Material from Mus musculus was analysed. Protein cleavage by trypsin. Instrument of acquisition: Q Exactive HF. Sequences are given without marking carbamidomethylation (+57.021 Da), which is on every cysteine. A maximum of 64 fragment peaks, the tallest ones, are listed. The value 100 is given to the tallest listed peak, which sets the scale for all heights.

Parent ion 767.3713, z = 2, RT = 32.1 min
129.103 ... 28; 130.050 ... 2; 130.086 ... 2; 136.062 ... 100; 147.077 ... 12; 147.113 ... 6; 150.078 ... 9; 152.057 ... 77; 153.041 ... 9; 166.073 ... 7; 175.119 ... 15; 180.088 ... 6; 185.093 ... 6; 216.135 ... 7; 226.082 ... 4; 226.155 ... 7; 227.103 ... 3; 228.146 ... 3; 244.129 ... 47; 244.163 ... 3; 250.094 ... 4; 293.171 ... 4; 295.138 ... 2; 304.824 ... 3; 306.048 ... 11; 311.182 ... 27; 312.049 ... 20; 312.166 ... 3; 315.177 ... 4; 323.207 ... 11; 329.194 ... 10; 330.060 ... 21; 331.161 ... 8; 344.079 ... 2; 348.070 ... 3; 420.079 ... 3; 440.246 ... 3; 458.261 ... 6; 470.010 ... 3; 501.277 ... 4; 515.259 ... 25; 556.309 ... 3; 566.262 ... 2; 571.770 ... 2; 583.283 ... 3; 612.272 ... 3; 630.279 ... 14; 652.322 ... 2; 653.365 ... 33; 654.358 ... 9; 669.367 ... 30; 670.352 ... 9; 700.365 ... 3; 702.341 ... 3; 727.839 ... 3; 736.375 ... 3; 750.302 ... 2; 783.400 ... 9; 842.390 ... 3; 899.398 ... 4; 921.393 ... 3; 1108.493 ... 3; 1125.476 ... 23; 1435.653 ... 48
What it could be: {"LSKEQNT[Phospho]PPKSPQ": "confident"}
Formula: C62H105N18O25P | Calculated monoisotopic mass: 1532.7236 Da | Share of listed intensity explained: 17% | Cleavages seen: 7 of 12 | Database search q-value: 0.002 | From protein: La-related protein 4B (Larp4b, Q6A0A2) | Residues: 729-741 | Protein's organism: Mus musculus | Observed mass: 1532.728 Da | Order taken from the database: L1-E4, Q5-N6, P9-K10
Marked peaks: {"y1": 147.077, "y2": 244.129, "y3": 331.161, "y5": 556.309, "y6": 653.365, "b4": 458.261, "b6": 700.365, "y1-NH3": 130.050, "y2-NH3": 227.103, "b4-H2O": 440.246, "b7-H3PO4": 783.400}